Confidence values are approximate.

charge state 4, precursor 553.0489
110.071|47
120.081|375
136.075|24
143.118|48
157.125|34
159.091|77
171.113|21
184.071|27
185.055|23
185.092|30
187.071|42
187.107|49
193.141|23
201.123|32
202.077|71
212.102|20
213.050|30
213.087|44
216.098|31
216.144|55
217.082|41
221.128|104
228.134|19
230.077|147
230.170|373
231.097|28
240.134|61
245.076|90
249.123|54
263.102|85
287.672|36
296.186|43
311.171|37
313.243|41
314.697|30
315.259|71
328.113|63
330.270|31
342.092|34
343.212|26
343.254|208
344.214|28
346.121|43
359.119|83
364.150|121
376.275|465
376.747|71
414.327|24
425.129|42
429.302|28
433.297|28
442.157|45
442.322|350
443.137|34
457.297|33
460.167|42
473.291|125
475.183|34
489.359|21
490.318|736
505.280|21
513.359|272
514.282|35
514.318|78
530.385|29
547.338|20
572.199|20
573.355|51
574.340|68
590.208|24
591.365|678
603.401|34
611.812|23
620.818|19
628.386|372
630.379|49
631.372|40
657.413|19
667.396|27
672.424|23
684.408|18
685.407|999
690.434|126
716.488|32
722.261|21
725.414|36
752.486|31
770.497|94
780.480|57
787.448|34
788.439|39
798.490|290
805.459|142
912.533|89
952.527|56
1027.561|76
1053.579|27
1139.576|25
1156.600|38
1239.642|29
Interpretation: [TMT6plex]-IVADGLNDETFDVTNK[TMT6plex]
Posterior probability: 99%
Modifications: a TMT 6/10/11-plex tag on the N-terminus and a TMT 6/10/11-plex tag on K16
Elemental formula: C91[13C]8H159N21[15N]2O33
Bond coverage: 15 of 15
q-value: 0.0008
Neutral mass: 2208.166 Da
What each peak is:
  376.275 y1 +K[TMT6plex]
  490.318 y2 +N
  591.365 y3 +T
  296.186 y3^2
  690.434 y4 +V
  805.459 y5 +D
  952.527 y6 +F
  1053.579 y7 +T
  343.254 b1 +[TMT6plex]-I
  442.322 b2 +V
  513.359 b3 +A
  628.386 b4 +D
  685.407 b5 +G
  798.490 b6 +L
  912.533 b7 +N
  1027.561 b8 +D
  1156.600 b9 +E
  473.291 y2-NH3
  573.355 y3-H2O
  574.340 y3-NH3
  287.672 y3-NH3^2
  672.424 y4-H2O
  787.448 y5-H2O
  788.439 y5-NH3
  667.396 b5-H2O
  780.480 b6-H2O
  1139.576 b9-NH3
  1239.642 b10-H2O
  315.259 a1
  414.327 a2
  657.413 a5
  770.497 a6
  143.118 internal-VA-CO
  171.113 internal-VA
  187.071 internal-AD
  201.123 internal-VT
  213.087 internal-ET-H2O
  216.098 internal-TN
  217.082 internal-DE-CO
  221.128 internal-TF-CO
  228.134 internal-LN
  230.077 internal-ND
  231.097 internal-ET
  245.076 internal-DE
  249.123 internal-TF
  263.102 internal-FD
  328.113 internal-DET-H2O
  346.121 internal-DET
  359.119 internal-NDE
  364.150 internal-TFD
  460.167 internal-NDET
  120.081 immonium F
  230.170 tag ion

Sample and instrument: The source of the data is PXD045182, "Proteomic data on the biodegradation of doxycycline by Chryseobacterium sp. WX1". The specimen is from Chryseobacterium sp. P567. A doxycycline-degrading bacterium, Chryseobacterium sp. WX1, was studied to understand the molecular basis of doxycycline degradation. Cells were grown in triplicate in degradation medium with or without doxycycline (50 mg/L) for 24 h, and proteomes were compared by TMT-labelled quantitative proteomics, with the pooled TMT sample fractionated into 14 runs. Conditions of this sample: strain: WX1; material: cells; time: 24 h; medium: doxycycline degradation medium. Digestion was done with trypsin. Measured on Orbitrap Exploris 480 (HCD).